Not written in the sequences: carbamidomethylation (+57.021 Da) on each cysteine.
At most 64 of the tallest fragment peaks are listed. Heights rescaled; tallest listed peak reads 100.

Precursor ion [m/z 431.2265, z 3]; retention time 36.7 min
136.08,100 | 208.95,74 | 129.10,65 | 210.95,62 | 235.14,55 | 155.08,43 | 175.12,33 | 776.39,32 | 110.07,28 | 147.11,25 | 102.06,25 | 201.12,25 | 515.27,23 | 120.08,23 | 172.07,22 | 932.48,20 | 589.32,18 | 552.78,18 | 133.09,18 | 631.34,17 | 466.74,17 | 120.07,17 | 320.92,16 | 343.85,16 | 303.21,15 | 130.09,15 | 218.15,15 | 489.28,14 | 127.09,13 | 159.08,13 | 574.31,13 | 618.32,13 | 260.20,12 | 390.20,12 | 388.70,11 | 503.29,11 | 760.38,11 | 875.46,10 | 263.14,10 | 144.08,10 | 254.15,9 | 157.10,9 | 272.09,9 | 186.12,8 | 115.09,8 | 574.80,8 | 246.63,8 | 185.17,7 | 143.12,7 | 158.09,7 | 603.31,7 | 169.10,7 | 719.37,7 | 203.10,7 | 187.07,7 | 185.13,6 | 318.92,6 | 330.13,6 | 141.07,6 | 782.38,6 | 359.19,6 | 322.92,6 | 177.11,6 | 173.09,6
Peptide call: YVPGVGTEGEKR, probability 0.99
Elemental formula: C56H90N16O19
Calculated mass: 1290.6568 Da
Mass error: +0.7 ppm
Bonds covered: 9 of 11
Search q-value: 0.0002
Protein: Peptidase S1 domain-containing protein (D9Q98_003455, A0A9D4TSX2)
Matched peaks:
175.12 y1
303.21 y2
489.28 y4
618.32 y5
719.37 y6
776.39 y7
388.70 y7++
875.46 y8
932.48 y9
466.74 y9++
515.27 y10++
343.85 y10+++
263.14 b2
158.09 y1-NH3
235.14 a2
254.15 internal VPG
102.06 imm(E)
136.08 imm(Y)

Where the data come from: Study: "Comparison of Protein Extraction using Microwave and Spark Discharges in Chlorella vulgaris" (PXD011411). Material from Chlorella vulgaris was analysed. The study compares protein extraction from the green alga Chlorella vulgaris by classical microwave treatment and by a self-developed spark discharge (plasma), and looks at protein modifications to judge which method is gentler. Proteins were recovered from the supernatant and the pellet, processed either directly after treatment or after 2 h incubation on ice. Conditions of this sample: material: whole cells; treatment: spark discharge; extract: pellet; time: directly processed. The proteins had been digested by trypsin. Which instrument and fragmentation? Q Exactive and HCD.